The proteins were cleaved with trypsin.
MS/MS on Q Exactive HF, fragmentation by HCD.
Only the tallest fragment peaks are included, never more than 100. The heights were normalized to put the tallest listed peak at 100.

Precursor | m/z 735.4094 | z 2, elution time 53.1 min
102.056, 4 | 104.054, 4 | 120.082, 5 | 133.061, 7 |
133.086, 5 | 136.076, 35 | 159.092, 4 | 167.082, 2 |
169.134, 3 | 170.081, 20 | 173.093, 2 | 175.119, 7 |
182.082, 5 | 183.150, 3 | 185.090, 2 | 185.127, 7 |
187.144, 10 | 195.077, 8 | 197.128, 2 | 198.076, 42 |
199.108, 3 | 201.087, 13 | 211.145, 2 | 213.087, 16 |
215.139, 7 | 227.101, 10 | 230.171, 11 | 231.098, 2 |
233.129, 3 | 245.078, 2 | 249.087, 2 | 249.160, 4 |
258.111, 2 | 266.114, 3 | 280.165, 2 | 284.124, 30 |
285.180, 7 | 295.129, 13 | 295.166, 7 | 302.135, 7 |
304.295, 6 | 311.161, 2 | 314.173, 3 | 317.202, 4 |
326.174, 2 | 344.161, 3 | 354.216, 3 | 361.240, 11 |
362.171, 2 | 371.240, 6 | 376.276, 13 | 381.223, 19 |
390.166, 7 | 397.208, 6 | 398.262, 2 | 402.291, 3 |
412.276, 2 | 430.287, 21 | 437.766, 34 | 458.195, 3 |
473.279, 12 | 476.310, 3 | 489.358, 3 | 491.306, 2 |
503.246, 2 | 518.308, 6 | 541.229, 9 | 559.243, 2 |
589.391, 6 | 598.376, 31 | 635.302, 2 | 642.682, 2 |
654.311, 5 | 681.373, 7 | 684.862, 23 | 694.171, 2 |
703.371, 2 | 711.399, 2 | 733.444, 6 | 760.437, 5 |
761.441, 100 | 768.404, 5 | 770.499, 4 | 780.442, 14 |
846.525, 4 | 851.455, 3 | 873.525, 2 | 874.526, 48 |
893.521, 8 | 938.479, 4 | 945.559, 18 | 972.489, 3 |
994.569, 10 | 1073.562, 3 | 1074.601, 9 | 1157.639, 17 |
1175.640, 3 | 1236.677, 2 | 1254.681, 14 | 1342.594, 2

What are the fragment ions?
{"b5+": 761.441, "b6+": 874.526, "Y immonium": 136.076, "b4+": 598.376, "int(AET-H2O)": 284.124, "b2+": 430.287, "b7+": 945.559, "b9-H2O+": 1157.639, "whole tag": 230.171, "b8+": 1074.601, "int(AET)": 302.135, "y2+": 295.166, "a5+": 733.444, "y1+": 182.082, "b1+": 317.202, "E immonium": 102.056, "a6+": 846.525, "a2+": 402.291, "b9+": 1175.640, "int(LAE)": 314.173, "b2-H2O+": 412.276}

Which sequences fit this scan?
(+229.16)-SIPAYLAETLY - secure, 99%

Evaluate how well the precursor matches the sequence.
Computed m/z 735.4081, giving +1.8 ppm error.